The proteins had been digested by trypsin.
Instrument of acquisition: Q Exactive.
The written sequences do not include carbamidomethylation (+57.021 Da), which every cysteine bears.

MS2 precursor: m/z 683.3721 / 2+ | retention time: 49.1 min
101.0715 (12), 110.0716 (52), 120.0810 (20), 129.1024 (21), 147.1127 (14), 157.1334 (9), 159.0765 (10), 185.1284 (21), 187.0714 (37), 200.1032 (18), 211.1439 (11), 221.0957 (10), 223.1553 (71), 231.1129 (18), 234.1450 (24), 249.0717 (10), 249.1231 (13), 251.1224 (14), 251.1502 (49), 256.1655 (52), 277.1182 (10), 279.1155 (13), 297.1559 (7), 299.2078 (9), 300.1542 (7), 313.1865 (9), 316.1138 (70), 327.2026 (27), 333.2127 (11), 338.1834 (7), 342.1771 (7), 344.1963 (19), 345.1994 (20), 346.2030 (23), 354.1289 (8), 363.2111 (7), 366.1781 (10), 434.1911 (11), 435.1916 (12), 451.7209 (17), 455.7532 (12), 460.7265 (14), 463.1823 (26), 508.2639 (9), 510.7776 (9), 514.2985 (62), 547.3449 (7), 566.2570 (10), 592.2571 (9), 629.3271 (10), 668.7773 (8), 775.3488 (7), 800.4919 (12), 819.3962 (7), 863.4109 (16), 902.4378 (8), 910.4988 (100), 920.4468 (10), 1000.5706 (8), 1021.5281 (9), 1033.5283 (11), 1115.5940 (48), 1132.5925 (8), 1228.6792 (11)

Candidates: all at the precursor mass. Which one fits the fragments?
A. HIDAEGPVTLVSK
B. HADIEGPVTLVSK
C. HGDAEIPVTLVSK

HIDAEGPVTLVSK, labeled A. Matched ions (b and y): 16 for A, 12 for B and 10 for C.

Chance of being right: 0.99
Annotated peaks:
147.1127	y1
234.1450	y2
333.2127	y3
547.3449	y5
800.4919	y8
1000.5706	y10
1115.5940	y11
1228.6792	y12
251.1502	b2
366.1781	b3
566.2570	b5
819.3962	b8
920.4468	b9
460.7265	b9++
1033.5283	b10
1132.5925	b11
129.1024	y1-H2O
902.4378	b9-H2O
451.7209	b9-H2O++
508.2639	b10-H2O++
223.1553	a2
338.1834	a3
300.1542	internal-IDA
316.1138	internal-DAE
110.0716	H immonium